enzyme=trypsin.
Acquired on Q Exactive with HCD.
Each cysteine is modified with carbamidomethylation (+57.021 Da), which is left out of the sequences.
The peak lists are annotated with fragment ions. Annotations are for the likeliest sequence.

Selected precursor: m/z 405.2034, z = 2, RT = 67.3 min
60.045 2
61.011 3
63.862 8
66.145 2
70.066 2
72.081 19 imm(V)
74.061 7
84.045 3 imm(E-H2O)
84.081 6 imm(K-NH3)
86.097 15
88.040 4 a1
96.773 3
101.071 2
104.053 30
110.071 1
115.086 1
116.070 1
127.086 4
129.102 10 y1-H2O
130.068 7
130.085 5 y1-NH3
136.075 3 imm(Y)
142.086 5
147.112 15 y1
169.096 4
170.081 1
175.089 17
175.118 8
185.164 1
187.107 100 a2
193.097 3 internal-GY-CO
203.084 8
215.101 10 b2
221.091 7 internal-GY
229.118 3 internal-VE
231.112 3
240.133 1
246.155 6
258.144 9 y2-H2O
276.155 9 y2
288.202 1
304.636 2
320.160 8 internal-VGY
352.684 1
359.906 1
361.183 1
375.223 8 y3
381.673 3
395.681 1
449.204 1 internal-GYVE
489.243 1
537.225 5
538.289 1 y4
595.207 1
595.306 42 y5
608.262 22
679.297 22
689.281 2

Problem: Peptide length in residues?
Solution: The peptide is 7 residues long.

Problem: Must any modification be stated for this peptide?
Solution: Nope.

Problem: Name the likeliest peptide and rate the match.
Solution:
* DVGYVEK [firm]

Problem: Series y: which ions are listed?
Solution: y1, y2, y3, y4 and y5.